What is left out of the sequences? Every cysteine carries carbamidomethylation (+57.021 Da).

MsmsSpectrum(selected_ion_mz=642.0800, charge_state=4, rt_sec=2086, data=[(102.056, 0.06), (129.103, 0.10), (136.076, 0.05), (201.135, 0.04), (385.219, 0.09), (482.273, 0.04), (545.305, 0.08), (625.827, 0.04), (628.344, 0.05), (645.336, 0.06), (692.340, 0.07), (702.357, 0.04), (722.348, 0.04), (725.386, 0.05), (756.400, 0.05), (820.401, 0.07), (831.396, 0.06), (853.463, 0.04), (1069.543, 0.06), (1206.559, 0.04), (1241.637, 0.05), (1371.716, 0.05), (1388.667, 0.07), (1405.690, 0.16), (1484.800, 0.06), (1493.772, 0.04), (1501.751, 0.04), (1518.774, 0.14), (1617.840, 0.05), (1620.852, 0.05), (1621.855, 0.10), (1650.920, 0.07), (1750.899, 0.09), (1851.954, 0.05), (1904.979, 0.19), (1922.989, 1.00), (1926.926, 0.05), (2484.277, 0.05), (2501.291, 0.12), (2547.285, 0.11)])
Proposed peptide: RVEPYGENFNKALVQQM(ox)EQLR
Conf.: 0.99
Modifications: oxidation on M17; Theoretical neutral mass: 2564.2806 Da; Mass error: +4.0 ppm; Share of listed intensity explained: 37%; Protein's organism: Homo sapiens; Precursor neutral mass: 2564.291 Da; Residues whose order the peaks leave open: R1-E3, F9-N10, K11-A12, E18-R21
Matched peaks:
  102.056 Imm-E
  136.076 Imm-Y
  385.219 b3
  482.273 b4
  545.305 y4
  628.344 y5-CH4SO
  645.336 b5
  692.340 y5
  702.357 b6
  756.400 y6-CH4SO
  820.401 y6
  831.396 b7
  1206.559 b10
  1388.667 b12-NH3
  1405.690 b12
  1501.751 b13-NH3
  1518.774 b13
  1617.840 b14
  1620.852 y13
  1621.855 y13 isotope

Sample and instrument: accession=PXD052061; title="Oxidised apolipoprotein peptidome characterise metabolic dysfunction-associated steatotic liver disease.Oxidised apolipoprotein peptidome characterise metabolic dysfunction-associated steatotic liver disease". Sample from Homo sapiens. There was no protease digestion in this experiment. Instrument for these spectra: Q Exactive.